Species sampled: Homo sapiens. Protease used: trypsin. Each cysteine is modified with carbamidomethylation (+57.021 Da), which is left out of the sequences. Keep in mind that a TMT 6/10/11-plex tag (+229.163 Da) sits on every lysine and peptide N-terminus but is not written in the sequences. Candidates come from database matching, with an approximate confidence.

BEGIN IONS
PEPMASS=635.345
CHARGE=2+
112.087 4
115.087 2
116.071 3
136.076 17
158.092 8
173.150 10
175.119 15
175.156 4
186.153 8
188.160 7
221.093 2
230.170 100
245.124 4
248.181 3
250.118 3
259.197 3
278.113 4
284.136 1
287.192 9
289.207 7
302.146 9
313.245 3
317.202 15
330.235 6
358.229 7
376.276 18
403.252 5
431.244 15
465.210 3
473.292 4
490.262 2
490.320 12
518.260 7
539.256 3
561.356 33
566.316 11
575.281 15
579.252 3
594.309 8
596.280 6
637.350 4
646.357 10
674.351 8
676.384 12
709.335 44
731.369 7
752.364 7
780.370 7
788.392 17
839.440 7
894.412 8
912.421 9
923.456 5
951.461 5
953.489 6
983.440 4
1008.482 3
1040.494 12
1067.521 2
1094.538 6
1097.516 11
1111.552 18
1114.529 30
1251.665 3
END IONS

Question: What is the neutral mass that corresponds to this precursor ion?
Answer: The m/z less the proton mass (1.00728), all multiplied by 2, is 1268.675 Da.

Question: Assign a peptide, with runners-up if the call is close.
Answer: SNYDANK (confidence 0.99)

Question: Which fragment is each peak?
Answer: 230.170 is tag ion, 709.335 is b4, 561.356 is y3, 376.276 is y1, 136.076 is imm Y, 431.244 is b2, 317.202 is b1, 490.320 is y2, 676.384 is y4, 566.316 is a3, 894.412 is b6, 594.309 is b3, 780.370 is b5, 289.207 is a1, 839.440 is y5, 953.489 is y6, 403.252 is a2, 473.292 is y2-17

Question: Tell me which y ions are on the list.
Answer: y1, y2, y3, y4, y5 and y6.

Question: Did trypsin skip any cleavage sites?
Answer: No, none.

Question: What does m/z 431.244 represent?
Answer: m/z 431.244 is labelled b2, which refers to the first 2 residues (SN), charge 1+.

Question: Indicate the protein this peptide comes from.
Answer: Epidermal growth factor receptor (EGFR, P00533), residues 123 to 129.